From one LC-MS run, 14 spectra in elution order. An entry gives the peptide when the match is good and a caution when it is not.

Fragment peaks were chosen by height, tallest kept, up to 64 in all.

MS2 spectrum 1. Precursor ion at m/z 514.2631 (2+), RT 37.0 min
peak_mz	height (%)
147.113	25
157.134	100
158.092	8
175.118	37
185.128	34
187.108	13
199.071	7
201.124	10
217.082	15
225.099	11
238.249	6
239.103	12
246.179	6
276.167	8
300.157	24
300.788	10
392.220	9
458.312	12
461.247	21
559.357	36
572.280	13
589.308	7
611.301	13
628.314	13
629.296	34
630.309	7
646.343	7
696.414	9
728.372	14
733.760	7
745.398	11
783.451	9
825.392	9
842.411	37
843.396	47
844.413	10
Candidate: AIDVGQ[-17.0265]GQTR
Conf.: medium
Lower-ranked matches: nothing close
Fragment matches: y_1+ 175.118 | y_2+ 276.167 | y_4+ 461.247 | y_5+ 572.280 | y_6+ 629.296 | y_7+ 728.372 | y_8+ 843.396 | b_2+ 185.128 | b_3+ 300.157 | y_1-NH3+ 158.092 | y_8-H2O+ 825.392 | a_2+ 157.134

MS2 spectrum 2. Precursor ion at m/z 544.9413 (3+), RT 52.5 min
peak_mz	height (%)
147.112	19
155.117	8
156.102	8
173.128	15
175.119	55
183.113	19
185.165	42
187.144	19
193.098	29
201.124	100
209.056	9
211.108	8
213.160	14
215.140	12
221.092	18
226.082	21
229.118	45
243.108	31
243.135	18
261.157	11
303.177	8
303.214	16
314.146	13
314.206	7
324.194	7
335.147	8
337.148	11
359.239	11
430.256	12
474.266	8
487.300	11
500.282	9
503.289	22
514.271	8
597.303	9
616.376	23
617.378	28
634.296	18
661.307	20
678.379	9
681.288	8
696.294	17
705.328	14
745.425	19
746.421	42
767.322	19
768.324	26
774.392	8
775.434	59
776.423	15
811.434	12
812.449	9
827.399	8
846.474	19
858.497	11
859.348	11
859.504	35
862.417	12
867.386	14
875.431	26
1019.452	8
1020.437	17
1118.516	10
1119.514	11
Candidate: ISGQKVN[+0.9840]EAAC[+57.0215]DIAR
Conf.: medium
Lower-ranked matches: ISGQKVNEAAC[+57.0215]DIAR as its M+1 isotope - very low; ISGQ[+0.9840]KVNEAAC[+57.0215]DIAR - very low
Fragment matches (first sequence): y_1+ 175.119 | y_3+ 359.239 | y_4+ 474.266 | y_5+ 634.296 | y_6+ 705.328 | y_9+ 1020.437 | y_10+ 1119.514 | b_2+ 201.124 | b_2-H2O+ 183.113 | a_2+ 173.128

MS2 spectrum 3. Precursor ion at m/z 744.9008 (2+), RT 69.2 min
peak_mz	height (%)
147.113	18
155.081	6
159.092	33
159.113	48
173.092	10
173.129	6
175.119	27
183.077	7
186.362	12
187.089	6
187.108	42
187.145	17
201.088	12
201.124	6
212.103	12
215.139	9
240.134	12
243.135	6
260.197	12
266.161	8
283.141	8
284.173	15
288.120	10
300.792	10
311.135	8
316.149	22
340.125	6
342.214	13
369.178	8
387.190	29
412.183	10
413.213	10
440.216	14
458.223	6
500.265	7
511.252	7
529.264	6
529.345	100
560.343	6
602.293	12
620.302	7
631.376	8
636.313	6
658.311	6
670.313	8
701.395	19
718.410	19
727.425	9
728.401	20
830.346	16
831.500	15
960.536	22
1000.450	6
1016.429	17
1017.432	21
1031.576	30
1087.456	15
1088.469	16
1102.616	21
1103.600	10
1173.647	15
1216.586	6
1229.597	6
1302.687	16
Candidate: SVEAAAELSAK[+57.0215]DLK
Conf.: medium
Lower-ranked matches: SVEAAAELSAKD[+57.0215]LK - very low
Too few site-determining ions to place the modification firmly.
Fragment matches (first sequence): y_1+ 147.113 | y_2+ 260.197 | y_4+ 560.343 | y_5+ 631.376 | y_6+ 718.410 | y_7+ 831.500 | y_8+ 960.536 | y_9+ 1031.576 | y_10+ 1102.616 | y_11+ 1173.647 | y_12+ 1302.687 | y_13++ 701.395 | b_2+ 187.108 | b_3+ 316.149 | b_4+ 387.190 | b_5+ 458.223 | b_6+ 529.264 | b_7+ 658.311 | b_12+ 1229.597 | b_4-H2O+ 369.178 | b_5-H2O+ 440.216 | b_6-H2O+ 511.252 | a_2+ 159.113 | int EA-CO 173.092 | int LS-CO 173.129 | int EA-H2O 183.077 | int EA 201.088 | int LS 201.124 | int EL-CO 215.139 | int EL 243.135

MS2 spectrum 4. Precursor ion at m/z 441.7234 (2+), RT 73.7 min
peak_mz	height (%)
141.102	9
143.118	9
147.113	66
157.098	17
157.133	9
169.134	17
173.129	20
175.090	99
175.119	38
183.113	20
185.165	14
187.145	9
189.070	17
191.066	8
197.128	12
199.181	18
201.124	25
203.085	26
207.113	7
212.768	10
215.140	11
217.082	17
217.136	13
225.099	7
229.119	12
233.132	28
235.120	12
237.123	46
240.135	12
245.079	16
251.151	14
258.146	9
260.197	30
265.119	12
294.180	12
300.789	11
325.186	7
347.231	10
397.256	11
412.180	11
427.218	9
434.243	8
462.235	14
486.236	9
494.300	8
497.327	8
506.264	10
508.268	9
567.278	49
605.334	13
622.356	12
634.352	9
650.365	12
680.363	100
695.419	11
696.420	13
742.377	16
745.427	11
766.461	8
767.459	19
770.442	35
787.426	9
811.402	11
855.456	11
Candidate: AMLS[+27.9949]TGFK
Conf.: low
Lower-ranked matches: AMLST[+27.9949]GFK - very low
Too few site-determining ions to place the modification firmly.
Fragment matches (first sequence): y_1+ 147.113 | y_2+ 294.180 | y_5+ 567.278 | y_6+ 680.363 | y_7+ 811.402 | b_2+ 203.085 | y_4-H2O+ 434.243 | a_2+ 175.090

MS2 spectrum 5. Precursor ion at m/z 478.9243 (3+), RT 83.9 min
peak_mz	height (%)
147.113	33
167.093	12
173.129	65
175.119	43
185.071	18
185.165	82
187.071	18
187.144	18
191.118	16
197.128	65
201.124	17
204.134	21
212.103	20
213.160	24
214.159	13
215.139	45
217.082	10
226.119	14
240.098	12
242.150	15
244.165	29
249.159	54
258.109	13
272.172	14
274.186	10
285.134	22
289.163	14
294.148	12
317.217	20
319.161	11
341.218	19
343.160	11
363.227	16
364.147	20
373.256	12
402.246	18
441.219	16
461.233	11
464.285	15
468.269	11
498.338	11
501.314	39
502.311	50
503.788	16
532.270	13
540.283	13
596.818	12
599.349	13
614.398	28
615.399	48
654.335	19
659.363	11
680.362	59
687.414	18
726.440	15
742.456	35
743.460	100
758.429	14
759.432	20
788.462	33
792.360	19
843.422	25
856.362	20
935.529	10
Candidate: EIADAFTK[+57.0215]EVVR
Conf.: very low
Lower-ranked matches: nothing close
Fragment matches: y_1+ 175.119 | y_2+ 274.186 | y_3+ 373.256 | y_5+ 687.414 | y_6+ 788.462 | y_7+ 935.529 | y_7++ 468.269 | y_8++ 503.788 | y_10++ 596.818 | a_2+ 215.139

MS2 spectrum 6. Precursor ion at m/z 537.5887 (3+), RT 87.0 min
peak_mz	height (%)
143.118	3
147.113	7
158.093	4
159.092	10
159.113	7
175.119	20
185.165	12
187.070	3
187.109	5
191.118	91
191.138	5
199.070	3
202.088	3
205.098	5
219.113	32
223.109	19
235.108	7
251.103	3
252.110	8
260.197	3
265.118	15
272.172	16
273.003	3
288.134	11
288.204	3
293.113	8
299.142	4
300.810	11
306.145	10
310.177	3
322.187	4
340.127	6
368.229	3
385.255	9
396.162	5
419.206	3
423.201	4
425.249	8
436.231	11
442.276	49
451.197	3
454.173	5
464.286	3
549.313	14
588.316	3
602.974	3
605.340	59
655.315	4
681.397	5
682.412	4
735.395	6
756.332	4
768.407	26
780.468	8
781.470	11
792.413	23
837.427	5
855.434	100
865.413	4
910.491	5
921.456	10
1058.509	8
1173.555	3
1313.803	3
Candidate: VSDHNHEGWLNFR
Conf.: high
Lower-ranked matches: nothing close
Molecular formula: C71H99N23O21 | Monoisotopic mass: 1609.7386 Da | Precursor error: +3.5 ppm
Fragment matches: y_1+ 175.119 | y_2+ 322.187 | y_3+ 436.231 | y_4+ 549.313 | y_5+ 735.395 | y_6+ 792.413 | y_7+ 921.456 | y_8+ 1058.509 | y_10++ 655.315 | y_12++ 756.332 | b_2+ 187.109 | y_1-NH3+ 158.093 | y_3-NH3+ 419.206 | a_2+ 159.113 | Imm-W 159.092

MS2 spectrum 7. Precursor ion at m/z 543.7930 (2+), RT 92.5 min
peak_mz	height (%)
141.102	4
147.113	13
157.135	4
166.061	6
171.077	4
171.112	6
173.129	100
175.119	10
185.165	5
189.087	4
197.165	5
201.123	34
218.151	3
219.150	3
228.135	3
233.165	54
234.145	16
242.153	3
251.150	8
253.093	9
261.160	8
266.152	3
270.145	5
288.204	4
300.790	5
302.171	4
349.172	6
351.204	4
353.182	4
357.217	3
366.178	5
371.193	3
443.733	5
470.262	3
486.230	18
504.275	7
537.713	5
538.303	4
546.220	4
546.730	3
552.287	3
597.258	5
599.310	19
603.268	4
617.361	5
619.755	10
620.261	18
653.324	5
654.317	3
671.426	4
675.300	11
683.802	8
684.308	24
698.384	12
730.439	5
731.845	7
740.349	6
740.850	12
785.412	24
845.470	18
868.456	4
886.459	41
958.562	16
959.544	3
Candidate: SLTSVLHDSK
Conf.: high
Lower-ranked matches: nothing close
Molecular formula: C46H79N13O17 | Monoisotopic mass: 1085.5717 Da | Precursor error: -0.2 ppm
Fragment matches: y_1+ 147.113 | y_2+ 234.145 | y_3+ 349.172 | y_4+ 486.230 | y_5+ 599.310 | y_6+ 698.384 | y_7+ 785.412 | y_8+ 886.459 | y_8++ 443.733 | b_2+ 201.123 | b_3+ 302.171 | y_8-H2O+ 868.456 | b_4-H2O+ 371.193 | b_5-H2O+ 470.262 | a_2+ 173.129 | int TS-H2O 171.077 | int TS 189.087 | int LH 251.150 | int HD 253.093 | int LHD 366.178

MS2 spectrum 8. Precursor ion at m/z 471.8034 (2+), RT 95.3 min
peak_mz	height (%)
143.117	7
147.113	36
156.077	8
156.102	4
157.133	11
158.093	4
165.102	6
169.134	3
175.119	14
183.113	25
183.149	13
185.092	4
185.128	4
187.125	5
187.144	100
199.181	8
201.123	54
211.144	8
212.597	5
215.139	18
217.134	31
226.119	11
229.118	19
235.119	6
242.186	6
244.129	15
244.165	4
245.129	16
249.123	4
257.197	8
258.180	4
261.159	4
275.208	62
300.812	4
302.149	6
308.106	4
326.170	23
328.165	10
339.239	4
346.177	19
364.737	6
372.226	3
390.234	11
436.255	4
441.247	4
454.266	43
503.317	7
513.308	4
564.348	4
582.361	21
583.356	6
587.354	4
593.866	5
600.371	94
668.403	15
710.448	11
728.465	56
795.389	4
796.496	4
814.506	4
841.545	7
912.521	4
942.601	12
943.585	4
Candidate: TIKPLDKK
Conf.: high
Lower-ranked matches: nothing close
Molecular formula: C43H79N11O12 | Monoisotopic mass: 941.5910 Da | Precursor error: +1.4 ppm
Fragment matches: y_1+ 147.113 | y_2+ 275.208 | y_3+ 390.234 | y_4+ 503.317 | y_5+ 600.371 | y_6+ 728.465 | y_6++ 364.737 | y_7+ 841.545 | b_2+ 215.139 | b_6+ 668.403 | b_7+ 796.496 | y_2-H2O+ 257.197 | y_2-NH3+ 258.180 | y_3-H2O+ 372.226 | y_5-H2O+ 582.361 | y_6-H2O+ 710.448 | a_2+ 187.144 | parent+ 942.601 | int PL-CO 183.149 | int LD-CO 201.123 | int PL 211.144 | int LD 229.118 | int IK 242.186 | int DK 244.129 | int PLD 326.170 | int IKP 339.239 | int KPLD 454.266

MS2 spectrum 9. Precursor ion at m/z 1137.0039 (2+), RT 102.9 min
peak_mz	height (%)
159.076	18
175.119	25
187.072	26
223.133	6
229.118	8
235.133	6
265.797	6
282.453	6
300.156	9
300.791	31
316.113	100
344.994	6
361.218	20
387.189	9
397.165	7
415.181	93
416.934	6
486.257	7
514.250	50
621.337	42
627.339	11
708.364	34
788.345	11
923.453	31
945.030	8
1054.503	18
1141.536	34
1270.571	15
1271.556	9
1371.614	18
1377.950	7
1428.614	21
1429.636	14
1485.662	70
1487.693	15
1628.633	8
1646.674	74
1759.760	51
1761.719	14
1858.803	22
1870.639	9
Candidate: unassigned

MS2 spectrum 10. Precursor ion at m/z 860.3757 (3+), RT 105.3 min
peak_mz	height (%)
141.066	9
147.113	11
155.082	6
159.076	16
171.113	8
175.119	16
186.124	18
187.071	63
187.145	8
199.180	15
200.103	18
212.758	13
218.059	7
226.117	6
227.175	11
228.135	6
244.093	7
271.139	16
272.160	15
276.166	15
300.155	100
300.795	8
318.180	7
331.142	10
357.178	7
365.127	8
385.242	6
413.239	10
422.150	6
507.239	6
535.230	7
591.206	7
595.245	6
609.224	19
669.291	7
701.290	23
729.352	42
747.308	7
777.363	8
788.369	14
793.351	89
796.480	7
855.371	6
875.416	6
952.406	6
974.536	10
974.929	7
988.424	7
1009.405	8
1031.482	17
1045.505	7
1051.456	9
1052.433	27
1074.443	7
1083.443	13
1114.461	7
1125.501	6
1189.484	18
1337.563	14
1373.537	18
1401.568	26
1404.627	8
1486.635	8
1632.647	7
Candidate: GELLGC[+57.0215]FGLTEPN[+0.9840]HGSDPGSM[+15.9949]ETR as its M+1 isotope
Conf.: fairly high
Lower-ranked matches: nothing close
Molecular formula: C106H164N30O41S2 | Monoisotopic mass: 2577.1112 Da
Fragment matches: y_1+ 175.119 | y_2+ 276.166 | y_7+ 793.351 | y_10+ 1052.433 | y_11+ 1189.484 | y_11++ 595.245 | y_13+ 1401.568 | y_13++ 701.290 | y_18++ 974.929 | y_20++ 1083.443 | b_2+ 187.071 | b_3+ 300.155 | b_4+ 413.239 | b_7+ 777.363 | y_7-CH4SO+ 729.352 | y_13-CH4SO+ 1337.563 | y_13-CH4SO++ 669.291 | y_20-H2O++ 1074.443 | a_2+ 159.076 | a_3+ 272.160 | a_4+ 385.242 | int PG 155.082 | int LG 171.113 | int LL-CO 199.180 | int GC[+57.0215] 218.059 | int LL 227.175 | int FGL 318.180 | int LGC[+57.0215] 331.142 | int GC[+57.0215]F 365.127 | int GC[+57.0215]FG 422.150 | int PN[+0.9840]HGSD 609.224

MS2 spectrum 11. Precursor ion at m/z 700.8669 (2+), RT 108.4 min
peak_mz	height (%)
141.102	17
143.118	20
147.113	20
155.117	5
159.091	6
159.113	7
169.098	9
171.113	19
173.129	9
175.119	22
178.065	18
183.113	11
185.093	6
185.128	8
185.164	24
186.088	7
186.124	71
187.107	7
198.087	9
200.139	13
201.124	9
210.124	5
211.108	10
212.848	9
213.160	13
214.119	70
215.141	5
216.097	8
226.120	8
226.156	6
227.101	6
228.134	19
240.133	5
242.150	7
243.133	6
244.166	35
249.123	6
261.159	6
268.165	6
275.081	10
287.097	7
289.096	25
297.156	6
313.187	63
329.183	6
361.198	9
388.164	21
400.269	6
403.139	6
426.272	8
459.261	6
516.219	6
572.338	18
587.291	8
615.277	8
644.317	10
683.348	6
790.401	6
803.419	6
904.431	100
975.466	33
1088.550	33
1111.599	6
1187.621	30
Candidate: [+57.0215]-GVVLAPYGPEWR
Conf.: medium
Lower-ranked matches: nothing close
Fragment matches: y_1+ 175.119 | y_2+ 361.198 | y_4+ 587.291 | y_5+ 644.317 | y_7+ 904.431 | y_8+ 975.466 | y_9+ 1088.550 | y_10+ 1187.621 | b_2+ 214.119 | b_3+ 313.187 | b_4+ 426.272 | a_2+ 186.124 | int AP-CO 141.102 | int AP 169.098 | int LA 185.128 | int VL-CO 185.164 | int VL 213.160 | int PE 227.101 | Imm-W 159.091

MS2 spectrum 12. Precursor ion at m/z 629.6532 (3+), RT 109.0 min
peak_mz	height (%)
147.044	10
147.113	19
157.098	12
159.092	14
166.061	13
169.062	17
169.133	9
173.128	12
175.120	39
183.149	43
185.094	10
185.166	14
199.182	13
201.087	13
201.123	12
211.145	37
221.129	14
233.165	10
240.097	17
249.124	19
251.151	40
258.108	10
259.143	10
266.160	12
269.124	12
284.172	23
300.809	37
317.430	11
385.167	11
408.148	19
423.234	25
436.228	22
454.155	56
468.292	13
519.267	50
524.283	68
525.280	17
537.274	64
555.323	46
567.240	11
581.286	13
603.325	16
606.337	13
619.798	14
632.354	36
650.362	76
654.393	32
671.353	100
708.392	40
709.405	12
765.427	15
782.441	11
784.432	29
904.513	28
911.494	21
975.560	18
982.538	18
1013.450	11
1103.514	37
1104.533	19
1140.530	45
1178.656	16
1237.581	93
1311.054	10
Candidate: IHGQTIPSD[-18.0106]GDIFTFTR
Conf.: low
Lower-ranked matches: IHGQTIPSDGD[-18.0106]IFTFTR - low; IHGQTIPS[-18.0106]DGDIFTFTR - very low
Too few site-determining ions to place the modification firmly.
Fragment matches (first sequence): y_1+ 175.120 | y_3+ 423.234 | y_4+ 524.283 | y_5+ 671.353 | y_6+ 784.432 | y_10+ 1140.530 | y_11+ 1237.581 | b_2+ 251.151 | b_4+ 436.228 | b_5+ 537.274 | b_6+ 650.362 | b_11+ 1103.514 | y_2-NH3+ 259.143 | b_5-H2O+ 519.267 | b_6-H2O+ 632.354 | int PS-CO 157.098 | int IP-CO 183.149 | int PS 185.094 | int IP 211.145 | int FT-CO 221.129 | int FT 249.124 | int PSD[-18.0106]GD 454.155 | int PSD[-18.0106]GDI 567.240

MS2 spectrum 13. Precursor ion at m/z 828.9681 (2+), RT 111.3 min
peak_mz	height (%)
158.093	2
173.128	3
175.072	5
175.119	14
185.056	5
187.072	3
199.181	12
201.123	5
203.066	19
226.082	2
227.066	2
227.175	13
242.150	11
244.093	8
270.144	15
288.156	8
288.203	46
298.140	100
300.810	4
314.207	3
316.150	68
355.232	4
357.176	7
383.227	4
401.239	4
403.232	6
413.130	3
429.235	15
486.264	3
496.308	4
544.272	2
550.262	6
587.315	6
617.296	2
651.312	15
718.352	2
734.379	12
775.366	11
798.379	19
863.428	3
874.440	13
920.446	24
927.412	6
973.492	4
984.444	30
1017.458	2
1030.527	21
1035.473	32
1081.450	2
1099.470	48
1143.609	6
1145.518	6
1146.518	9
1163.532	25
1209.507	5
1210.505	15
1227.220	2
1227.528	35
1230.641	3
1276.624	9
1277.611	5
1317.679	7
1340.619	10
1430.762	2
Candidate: LLISSIGVVGTAEQNR
Conf.: fairly high
Lower-ranked matches: nothing close
Molecular formula: C71H125N21O24 | Monoisotopic mass: 1655.9206 Da | Precursor error: +0.6 ppm
Fragment matches: y_1+ 175.119 | y_5+ 617.296 | y_6+ 718.352 | y_7+ 775.366 | y_8+ 874.440 | y_9+ 973.492 | y_10+ 1030.527 | y_11+ 1143.609 | y_12+ 1230.641 | y_13+ 1317.679 | y_14+ 1430.762 | b_2+ 227.175 | y_1-NH3+ 158.093 | b_5-H2O+ 496.308 | a_2+ 199.181

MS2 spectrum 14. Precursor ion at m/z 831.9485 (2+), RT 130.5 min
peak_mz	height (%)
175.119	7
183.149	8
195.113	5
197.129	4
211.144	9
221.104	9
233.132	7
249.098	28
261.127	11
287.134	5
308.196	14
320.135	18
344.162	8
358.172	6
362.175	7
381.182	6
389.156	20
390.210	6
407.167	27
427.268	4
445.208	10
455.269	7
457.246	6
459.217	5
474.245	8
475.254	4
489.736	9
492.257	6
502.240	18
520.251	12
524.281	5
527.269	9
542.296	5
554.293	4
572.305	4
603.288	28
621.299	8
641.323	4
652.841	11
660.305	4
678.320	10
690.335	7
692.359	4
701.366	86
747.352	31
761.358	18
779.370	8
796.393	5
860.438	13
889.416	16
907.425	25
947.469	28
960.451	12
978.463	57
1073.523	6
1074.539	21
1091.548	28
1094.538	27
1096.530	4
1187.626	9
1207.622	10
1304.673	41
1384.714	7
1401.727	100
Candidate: M[+15.9949]LTLLGSAADIAAAAEK as its M+1 isotope
Conf.: low
Lower-ranked matches: nothing close
Fragment matches: y_12+ 1074.539 | y_13+ 1187.626 | b_2+ 261.127 | b_3+ 362.175 | b_4+ 475.254 | y_6-H2O+ 542.296 | y_15-NH3+ 1384.714 | b_2-CH4SO+ 197.129 | b_3-H2O+ 344.162 | b_4-H2O+ 457.246 | a_2+ 233.132

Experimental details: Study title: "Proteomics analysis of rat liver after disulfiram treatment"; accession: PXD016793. Origin (species): Rattus norvegicus. Sample conditions: strain: Sprague-Dawley; material: liver; treatment: none (standard diet alone); dose: 0 mg/kg body weight; medium: standard diet; time: 12 weeks. Cleavage enzyme: trypsin. Peptides were fragmented with HCD and the spectra were recorded on Q Exactive.